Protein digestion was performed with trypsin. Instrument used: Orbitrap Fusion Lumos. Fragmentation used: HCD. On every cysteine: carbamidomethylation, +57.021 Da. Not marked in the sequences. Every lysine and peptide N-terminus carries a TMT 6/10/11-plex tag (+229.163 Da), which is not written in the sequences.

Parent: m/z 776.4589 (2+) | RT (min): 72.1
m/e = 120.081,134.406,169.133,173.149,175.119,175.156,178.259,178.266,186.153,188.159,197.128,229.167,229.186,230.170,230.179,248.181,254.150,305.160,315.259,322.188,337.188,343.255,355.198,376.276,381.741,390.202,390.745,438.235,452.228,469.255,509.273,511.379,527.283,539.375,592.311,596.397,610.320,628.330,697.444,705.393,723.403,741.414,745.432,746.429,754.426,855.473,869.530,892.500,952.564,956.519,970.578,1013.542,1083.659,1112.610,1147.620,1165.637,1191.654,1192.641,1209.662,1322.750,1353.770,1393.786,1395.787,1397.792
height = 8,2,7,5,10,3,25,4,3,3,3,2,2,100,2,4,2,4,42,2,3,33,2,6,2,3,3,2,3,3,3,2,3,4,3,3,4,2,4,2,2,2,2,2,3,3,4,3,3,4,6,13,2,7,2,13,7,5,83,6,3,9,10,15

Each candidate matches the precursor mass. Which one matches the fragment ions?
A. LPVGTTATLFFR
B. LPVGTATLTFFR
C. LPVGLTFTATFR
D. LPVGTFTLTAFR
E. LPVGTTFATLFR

Pick A, LPVGTTATLFFR. b and y ions matched: 16 for A, 14 for B, 9 for C, 11 for D and 12 for E.

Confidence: confident
Matched peaks: 120.08 = imm(F) | 169.13 = int(PV-28) | 175.12 = y1 | 197.13 = int(PV) | 230.17 = cleaved tag | 254.15 = int(PVG) | 305.16 = y2-17 | 315.26 = a1 | 322.19 = y2 | 343.26 = b1 | 355.20 = int(PVGT) | 452.23 = y3-17 | 469.26 = y3 | 509.27 = int(TLFF) | 511.38 = a3 | 527.28 = int(PVGTTA) | 539.38 = b3 | 596.40 = b4 | 697.44 = b5 | 754.43 = y6 | 855.47 = y7 | 869.53 = b7 | 952.56 = b8-18 | 956.52 = y8 | 970.58 = b8 | 1013.54 = y9 | 1083.66 = b9 | 1112.61 = y10 | 1191.65 = y11-18 | 1192.64 = y11-17 | 1209.66 = y11